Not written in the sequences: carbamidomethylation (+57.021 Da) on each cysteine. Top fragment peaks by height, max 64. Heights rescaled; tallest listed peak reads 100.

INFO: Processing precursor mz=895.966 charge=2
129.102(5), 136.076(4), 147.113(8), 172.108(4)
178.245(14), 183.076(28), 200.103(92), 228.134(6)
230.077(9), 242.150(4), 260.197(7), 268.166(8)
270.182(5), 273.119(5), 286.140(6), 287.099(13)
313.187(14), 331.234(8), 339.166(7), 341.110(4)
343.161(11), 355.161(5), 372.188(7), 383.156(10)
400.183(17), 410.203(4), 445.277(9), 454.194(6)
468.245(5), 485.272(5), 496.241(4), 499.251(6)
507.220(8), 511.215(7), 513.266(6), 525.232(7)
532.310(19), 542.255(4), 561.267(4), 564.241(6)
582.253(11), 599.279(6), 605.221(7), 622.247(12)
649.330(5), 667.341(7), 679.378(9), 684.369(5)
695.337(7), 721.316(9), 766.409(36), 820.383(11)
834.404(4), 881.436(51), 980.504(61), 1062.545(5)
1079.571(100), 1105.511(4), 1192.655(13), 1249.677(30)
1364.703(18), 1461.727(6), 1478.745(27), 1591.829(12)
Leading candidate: AQLNDGIVVDSFSNAIK [very high]
PTMs: none
Chemical formula: C78H127N21O27
Calculated monoisotopic mass: 1789.9210 Da
Bonds covered: 15 of 16
Observed mass: 1789.917 Da
Annotated peaks:
129.102(5) y1-H2O+, 136.076(4) n/a, 147.113(8) y1+, 172.108(4) a2+
178.245(14) n/a, 183.076(28) b2-NH3+, 200.103(92) b2+, 228.134(6) LN internal
230.077(9) ND internal, 242.150(4) QL internal, 260.197(7) y2+, 268.166(8) n/a
270.182(5) GIV internal, 273.119(5) SNA internal, 286.140(6) DGI internal, 287.099(13) NDG internal
313.187(14) b3+, 331.234(8) y3+, 339.166(7) n/a, 341.110(4) n/a
343.161(11) LND internal, 355.161(5) n/a, 372.188(7) n/a, 383.156(10) n/a
400.183(17) LNDG internal, 410.203(4) b4-NH3+, 445.277(9) y4+, 454.194(6) n/a
468.245(5) n/a, 485.272(5) n/a, 496.241(4) n/a, 499.251(6) n/a
507.220(8) n/a, 511.215(7) n/a, 513.266(6) n/a, 525.232(7) b5-NH3+
532.310(19) y5+, 542.255(4) b5+, 561.267(4) n/a, 564.241(6) n/a
582.253(11) b6-NH3+, 599.279(6) b6+, 605.221(7) n/a, 622.247(12) n/a
649.330(5) n/a, 667.341(7) n/a, 679.378(9) y6+, 684.369(5) n/a
695.337(7) b7-NH3+, 721.316(9) n/a, 766.409(36) y7+, 820.383(11) n/a
834.404(4) n/a, 881.436(51) y8+, 980.504(61) y9+, 1062.545(5) y10-NH3+
1079.571(100) y10+, 1105.511(4) n/a, 1192.655(13) y11+, 1249.677(30) y12+
1364.703(18) y13+, 1461.727(6) y14-NH3+, 1478.745(27) y14+, 1591.829(12) y15+

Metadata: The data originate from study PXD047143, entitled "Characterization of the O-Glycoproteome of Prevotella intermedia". Material from Prevotella intermedia ATCC 25611 = DSM 20706 was analysed. The sample: strain: ATCC 25611. Enzyme: trypsin. Instrument of acquisition: Orbitrap Fusion Lumos.